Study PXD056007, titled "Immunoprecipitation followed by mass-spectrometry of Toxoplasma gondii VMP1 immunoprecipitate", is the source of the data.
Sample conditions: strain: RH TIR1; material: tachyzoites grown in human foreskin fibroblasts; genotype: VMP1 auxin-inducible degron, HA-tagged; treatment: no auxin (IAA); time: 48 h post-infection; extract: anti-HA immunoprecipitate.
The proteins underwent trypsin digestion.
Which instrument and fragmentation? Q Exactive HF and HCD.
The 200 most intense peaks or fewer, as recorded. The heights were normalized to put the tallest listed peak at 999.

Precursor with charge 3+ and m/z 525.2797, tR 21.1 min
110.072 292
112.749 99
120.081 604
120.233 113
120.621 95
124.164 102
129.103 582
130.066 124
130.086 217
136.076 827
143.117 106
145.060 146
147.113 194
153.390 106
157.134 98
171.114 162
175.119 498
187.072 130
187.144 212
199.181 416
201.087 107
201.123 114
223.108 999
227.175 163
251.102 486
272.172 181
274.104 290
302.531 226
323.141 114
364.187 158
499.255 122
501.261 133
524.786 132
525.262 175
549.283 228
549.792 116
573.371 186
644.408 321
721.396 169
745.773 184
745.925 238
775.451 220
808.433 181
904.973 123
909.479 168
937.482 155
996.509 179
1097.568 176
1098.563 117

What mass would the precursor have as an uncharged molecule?
1572.817 Da, which is the difference m/z − 1.00728 multiplied by 3.

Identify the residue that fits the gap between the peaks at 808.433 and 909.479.
Gap 101.046: threonine (T), residue mass 101.048.

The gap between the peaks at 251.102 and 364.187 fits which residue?
For a gap of 113.085, the match is leucine or isoleucine (L/I), with residue mass 113.084.

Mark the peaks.
175.119 [y1 +R], 272.172 [y2 +P], 721.396 [y6], 808.433 [y7 +S], 909.479 [y8 +T], 996.509 [y9 +S], 1097.568 [y10 +T], 549.283 [y10(2+)], 251.102 [b2 +SY], 364.187 [b3 +L], 223.108 [a2], 199.181 [int(LI-CO)], 227.175 [int(LI)], 120.081 [imm(F)], 136.076 [imm(Y)], 1098.563 [y10 M+1]

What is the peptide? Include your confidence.
#1 SYLITSTSSFSKPR - 99%

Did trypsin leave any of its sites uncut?
It has none.

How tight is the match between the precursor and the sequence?
Using the theoretical m/z of 525.2789, one obtains an error of +1.6 ppm.

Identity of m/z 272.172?
The peak at m/z 272.172 comes from y2, that is, the last 2 residues (PR), charge 1+.

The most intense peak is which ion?
m/z 223.108, ion a2, the first 2 residues (SY), charge 1+, minus CO.